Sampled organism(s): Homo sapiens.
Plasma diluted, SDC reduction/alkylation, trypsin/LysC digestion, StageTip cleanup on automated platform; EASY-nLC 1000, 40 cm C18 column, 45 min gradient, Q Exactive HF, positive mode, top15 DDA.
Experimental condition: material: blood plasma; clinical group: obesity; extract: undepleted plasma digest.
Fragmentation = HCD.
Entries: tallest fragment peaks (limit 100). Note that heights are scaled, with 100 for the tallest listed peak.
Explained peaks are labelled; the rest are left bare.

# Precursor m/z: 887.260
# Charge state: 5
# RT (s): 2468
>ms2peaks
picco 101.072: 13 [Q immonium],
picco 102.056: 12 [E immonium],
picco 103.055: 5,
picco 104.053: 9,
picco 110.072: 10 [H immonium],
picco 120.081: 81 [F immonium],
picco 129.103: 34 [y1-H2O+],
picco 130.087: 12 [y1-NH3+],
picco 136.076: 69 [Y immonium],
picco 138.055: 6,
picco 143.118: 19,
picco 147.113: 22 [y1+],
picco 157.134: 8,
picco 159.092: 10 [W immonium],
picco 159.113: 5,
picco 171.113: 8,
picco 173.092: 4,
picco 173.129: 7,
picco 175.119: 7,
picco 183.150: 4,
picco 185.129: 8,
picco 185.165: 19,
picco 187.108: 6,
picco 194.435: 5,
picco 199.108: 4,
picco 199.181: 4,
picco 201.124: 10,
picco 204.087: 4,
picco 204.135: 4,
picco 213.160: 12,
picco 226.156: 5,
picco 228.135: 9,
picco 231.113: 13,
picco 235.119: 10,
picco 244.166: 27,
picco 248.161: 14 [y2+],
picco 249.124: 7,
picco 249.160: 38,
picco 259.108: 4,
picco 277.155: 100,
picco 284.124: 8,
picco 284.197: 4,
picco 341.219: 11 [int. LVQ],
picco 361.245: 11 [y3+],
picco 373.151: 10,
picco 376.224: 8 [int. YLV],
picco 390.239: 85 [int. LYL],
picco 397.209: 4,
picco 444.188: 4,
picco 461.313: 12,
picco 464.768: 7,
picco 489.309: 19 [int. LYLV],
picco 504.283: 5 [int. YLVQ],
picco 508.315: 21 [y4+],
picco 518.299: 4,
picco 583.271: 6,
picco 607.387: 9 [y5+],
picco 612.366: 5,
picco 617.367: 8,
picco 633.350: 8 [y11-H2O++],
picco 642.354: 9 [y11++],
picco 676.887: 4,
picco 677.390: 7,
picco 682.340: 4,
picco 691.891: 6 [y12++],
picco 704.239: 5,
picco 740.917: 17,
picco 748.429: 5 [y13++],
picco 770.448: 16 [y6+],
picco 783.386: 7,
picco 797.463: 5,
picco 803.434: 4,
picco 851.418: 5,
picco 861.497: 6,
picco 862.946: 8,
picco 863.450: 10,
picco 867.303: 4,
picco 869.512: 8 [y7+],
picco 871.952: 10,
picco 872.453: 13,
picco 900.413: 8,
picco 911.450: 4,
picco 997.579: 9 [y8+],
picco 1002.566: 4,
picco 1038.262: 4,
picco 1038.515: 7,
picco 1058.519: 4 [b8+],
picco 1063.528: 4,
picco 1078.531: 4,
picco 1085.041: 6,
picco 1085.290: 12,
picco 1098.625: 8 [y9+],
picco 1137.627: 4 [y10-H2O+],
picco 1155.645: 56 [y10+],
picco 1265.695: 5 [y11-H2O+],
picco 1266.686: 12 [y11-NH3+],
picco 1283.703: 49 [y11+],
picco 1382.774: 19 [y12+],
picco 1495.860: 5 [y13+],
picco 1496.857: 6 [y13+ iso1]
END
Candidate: (ac)-WPIAHQWPQGPSAVDAAFSWEEKLYLVQGTQVYVFLTK - probable
Modifications: acetylation on the N-terminus
Molecular formula: C212H303N49O56
Calculated monoisotopic mass: 4431.2368 Da
Bonds covered: 14 of 37
Stretches of unproven order: W1-P8, Q9-Y25